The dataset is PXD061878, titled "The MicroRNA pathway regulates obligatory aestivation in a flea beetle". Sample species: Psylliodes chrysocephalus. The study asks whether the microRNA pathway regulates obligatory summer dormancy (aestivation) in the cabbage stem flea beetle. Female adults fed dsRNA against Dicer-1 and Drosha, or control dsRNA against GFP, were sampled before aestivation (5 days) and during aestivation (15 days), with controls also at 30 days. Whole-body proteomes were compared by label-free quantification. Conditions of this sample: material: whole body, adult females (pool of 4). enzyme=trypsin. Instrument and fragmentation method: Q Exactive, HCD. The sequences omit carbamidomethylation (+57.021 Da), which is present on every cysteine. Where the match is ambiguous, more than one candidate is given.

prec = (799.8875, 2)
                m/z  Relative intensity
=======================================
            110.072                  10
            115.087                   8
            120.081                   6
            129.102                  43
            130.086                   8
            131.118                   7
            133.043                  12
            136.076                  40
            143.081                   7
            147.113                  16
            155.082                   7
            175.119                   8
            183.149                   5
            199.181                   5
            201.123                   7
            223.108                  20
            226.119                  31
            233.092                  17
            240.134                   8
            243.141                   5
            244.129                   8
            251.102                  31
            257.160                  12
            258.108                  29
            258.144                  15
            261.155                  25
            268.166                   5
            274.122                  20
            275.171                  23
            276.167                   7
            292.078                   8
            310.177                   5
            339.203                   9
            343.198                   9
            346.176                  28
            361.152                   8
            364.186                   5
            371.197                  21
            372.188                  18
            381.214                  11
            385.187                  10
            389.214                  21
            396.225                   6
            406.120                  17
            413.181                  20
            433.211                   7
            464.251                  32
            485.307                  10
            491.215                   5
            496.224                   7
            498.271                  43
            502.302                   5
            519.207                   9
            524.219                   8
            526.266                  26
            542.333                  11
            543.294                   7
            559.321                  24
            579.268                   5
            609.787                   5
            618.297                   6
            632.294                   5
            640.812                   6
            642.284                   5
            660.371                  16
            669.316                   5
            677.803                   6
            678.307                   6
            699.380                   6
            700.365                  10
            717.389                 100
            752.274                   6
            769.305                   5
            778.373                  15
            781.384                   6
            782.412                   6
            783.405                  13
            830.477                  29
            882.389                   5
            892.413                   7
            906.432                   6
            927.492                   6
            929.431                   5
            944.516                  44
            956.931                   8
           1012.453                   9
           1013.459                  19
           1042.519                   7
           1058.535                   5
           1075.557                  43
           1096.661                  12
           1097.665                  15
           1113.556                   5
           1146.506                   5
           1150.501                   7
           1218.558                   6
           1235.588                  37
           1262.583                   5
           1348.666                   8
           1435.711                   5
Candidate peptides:
#1 YSLCMNIGTGIQNK (very high, 99%)
PTMs: only the fixed ones; Formula: C67H111N19O22S2; Theoretical neutral mass: 1597.7592 Da; Mass error: +0.7 ppm; Share of listed intensity explained: 57%; Cleavages seen: 13 of 13; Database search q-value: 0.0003; Species: Psylliodes chrysocephalus; Stretches of unproven order: none
Identified fragments: {"y(7)": 717.389, "y(9)": 944.516, "y(1)-H2O": 129.102, "y(10)": 1075.557, "immonium Y": 136.076, "y(11)": 1235.588, "y(9)-NH3++": 464.251, "b(2)": 251.102, "y(8)": 830.477, "b(3)-H2O": 346.176, "y(2)": 261.155, "y(5)": 559.321, "y(3)": 389.214, "a(2)": 223.108, "int LC": 274.122, "y(3)-NH3": 372.188, "b(2)-H2O": 233.092, "int CMN": 406.120, "y(6)": 660.371, "y(1)": 147.113, "immonium C(cam)": 133.043, "y(7)-NH3": 700.365, "int LCMN": 519.207, "y(1)-NH3": 130.086, "b(4)": 524.219, "int CM": 292.078, "int SLC": 361.152, "y(2)-NH3": 244.129, "y(12)": 1348.666, "a(4)": 496.224, "int SL": 201.123, "y(7)-H2O": 699.380, "y(11)-NH3": 1218.558, "y(11)++": 618.297, "b(6)-NH3": 752.274, "y(9)-NH3": 927.492, "y(10)-NH3": 1058.535, "b(3)": 364.186, "y(4)": 502.302, "y(13)": 1435.711, "b(6)": 769.305, "b(7)": 882.389, "y(11)-NH3++": 609.787}